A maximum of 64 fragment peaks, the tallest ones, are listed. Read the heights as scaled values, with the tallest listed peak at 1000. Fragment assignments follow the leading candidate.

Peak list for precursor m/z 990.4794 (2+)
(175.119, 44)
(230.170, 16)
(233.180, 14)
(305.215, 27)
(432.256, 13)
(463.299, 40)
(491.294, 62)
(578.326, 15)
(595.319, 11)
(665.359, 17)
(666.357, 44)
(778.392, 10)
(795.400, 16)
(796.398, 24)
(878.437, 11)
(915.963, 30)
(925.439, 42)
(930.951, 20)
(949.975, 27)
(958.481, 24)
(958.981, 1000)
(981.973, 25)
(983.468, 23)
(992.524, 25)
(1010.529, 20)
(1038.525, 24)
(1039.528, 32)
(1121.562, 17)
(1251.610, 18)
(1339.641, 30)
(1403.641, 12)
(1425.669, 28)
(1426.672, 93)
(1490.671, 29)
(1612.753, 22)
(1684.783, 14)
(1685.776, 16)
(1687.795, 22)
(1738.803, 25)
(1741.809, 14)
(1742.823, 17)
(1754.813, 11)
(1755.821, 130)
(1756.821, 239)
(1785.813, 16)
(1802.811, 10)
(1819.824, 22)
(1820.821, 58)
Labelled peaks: 175.12 is y1 +R, 432.26 is y4 +SVA, 595.32 is y5 +Y, 666.36 is y6 +A, 795.40 is y7 +E, 491.29 is b1 +[TMTpro]-W, 578.33 is b2 +S, 665.36 is b3 +S, 796.40 is b4 +M, 925.44 is b5 +E, 1038.53 is b6 +I, 878.44 is y8-CH4SO, 1251.61 is y11-CH4SO, 1425.67 is y13-CH4SO, 778.39 is b4-H2O, 1121.56 is b7-CH4SO, 463.30 is a1, 1010.53 is a6, 958.48 is parent-CH4SO^2, 981.97 is parent-NH3^2, 305.22 is intact tag
First choice: [TMTpro]-WSSMEIM[Oxidation]EAYSVAR - very high
Formula: C80[13C]7H135N19[15N]2O27S2
Monoisotopic mass: 1978.9453 Da
Backbone bonds with an ion: 11 of 13
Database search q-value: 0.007
Measured neutral mass: 1978.944 Da
Residues the ladder does not order: S11-A13

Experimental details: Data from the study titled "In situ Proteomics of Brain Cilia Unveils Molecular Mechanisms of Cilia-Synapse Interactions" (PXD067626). Sampled organism(s): Mus musculus. Conditions of this sample: extract: streptavidin-enriched biotinylated proteins; fraction: fraction 8. Protein cleavage by trypsin. The data were collected using HCD fragmentation.